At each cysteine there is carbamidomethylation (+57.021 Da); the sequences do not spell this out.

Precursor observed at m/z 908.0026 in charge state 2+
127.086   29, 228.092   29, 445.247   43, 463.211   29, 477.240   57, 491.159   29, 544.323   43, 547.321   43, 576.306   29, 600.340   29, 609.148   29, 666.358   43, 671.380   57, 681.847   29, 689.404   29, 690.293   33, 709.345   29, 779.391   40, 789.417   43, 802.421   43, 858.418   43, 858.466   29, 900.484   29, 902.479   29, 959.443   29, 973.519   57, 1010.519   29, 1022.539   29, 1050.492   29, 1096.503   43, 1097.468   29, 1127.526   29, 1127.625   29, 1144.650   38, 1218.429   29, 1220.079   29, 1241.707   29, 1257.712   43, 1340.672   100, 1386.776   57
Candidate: VDKSQINEIVLVGGSTR, strong, 90%
Mods: none
Precursor mass error: +0.5 ppm
Matched intensity: 23%
Bonds covered: 6 of 16
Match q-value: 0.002
Precursor neutral mass: 1813.991 Da
Order taken from the database: D2-Q5, N7-V10, G13-R17
Peak identities: 477.240: y5, 576.306: y6, 671.380: b6, 689.404: y7, 858.466: y16²⁺, 1010.519: b9-NH3, 1127.625: y11-NH3, 1144.650: y11, 1257.712: y12

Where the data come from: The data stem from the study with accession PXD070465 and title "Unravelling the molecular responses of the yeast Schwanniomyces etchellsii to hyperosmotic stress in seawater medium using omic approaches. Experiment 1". Sample details: organism: Schwanniomyces etchellsii; strain: CECT 11406; material: yeast cells. Proteins were subjected to digestion with trypsin. Tandem mass spectra were obtained on TripleTOF 6600+.